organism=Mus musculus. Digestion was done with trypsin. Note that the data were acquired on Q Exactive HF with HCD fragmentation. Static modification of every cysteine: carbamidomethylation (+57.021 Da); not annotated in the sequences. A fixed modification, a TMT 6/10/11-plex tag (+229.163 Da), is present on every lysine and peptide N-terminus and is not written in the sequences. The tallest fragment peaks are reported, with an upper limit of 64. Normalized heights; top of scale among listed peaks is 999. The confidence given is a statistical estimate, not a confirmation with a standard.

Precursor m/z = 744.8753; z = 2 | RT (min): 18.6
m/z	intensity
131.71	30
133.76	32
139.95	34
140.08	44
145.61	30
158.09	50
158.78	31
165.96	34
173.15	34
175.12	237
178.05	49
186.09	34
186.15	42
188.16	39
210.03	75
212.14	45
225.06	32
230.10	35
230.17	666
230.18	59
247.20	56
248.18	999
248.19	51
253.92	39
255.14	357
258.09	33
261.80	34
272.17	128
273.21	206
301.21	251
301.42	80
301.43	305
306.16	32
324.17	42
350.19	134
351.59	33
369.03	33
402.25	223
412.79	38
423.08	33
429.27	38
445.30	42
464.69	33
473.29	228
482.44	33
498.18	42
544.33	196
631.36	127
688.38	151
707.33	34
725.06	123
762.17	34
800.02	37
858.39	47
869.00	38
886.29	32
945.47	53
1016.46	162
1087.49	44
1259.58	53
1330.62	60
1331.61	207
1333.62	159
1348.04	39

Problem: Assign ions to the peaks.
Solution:
175.12	y1
272.17	y2
858.39	y9
1016.46	y11
1087.49	y12
301.21	b1
402.25	b2
473.29	b3
544.33	b4
631.36	b5
688.38	b6
945.47	b8
158.09	y1-NH3
255.14	y2-NH3
273.21	a1
445.30	a3
186.09	int(AGG)
230.17	tag ion

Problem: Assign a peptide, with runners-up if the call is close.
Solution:
1) ATAASGPCAGGSPR (near certain, 99%)

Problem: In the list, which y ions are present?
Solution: y1, y2, y9, y11 and y12.